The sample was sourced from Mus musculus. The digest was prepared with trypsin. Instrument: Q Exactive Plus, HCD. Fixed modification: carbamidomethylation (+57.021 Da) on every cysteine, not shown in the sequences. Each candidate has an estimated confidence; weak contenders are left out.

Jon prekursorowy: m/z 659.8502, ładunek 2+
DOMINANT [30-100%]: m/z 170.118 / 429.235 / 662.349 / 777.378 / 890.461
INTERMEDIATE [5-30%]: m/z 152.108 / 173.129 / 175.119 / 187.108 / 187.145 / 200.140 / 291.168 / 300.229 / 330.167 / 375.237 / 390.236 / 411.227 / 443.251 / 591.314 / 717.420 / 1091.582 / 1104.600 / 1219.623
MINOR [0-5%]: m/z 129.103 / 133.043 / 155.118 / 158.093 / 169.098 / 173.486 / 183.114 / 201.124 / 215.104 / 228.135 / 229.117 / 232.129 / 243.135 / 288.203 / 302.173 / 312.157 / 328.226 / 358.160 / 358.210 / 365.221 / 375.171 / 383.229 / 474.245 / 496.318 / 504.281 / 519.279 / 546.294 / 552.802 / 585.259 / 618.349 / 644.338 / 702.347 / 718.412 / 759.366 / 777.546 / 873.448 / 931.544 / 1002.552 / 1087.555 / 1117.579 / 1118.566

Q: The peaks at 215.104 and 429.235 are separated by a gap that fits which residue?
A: Observed 214.131, residue mass 214.132, matched to lysine (K) with hydroxyisobutyrylation.

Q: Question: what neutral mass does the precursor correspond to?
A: Computed: 1317.686 Da. Method: (m/z − 1.00728) × 2.

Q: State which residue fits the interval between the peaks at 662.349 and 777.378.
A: The peaks are 115.029 apart, matching aspartate (D) with residue mass 115.027.

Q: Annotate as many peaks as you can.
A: 175.119 (y1), 288.203 (y2), 375.237 (y3), 504.281 (y4), 591.314 (y5), 662.349 (y6), 777.378 (y7), 890.461 (y8), 1104.600 (y9), 552.802 (y9(2+)), 1219.623 (y10), 215.104 (b2), 429.235 (b3), 158.093 (y1-NH3), 358.210 (y3-NH3), 644.338 (y6-H2O), 759.366 (y7-H2O), 411.227 (b3-H2O), 187.108 (a2), 173.129 (internal-SL-CO), 183.114 (internal-SL-H2O), 201.124 (internal-SL), 300.229 (internal-K(hib)L-CO), 302.173 (internal-DK(hib)-CO), 328.226 (internal-K(hib)L), 330.167 (internal-DK(hib)), 443.251 (internal-DK(hib)L)

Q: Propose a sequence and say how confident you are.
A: VDK(hib)LDASESLR
Match probability: 0.90
Other contenders: none close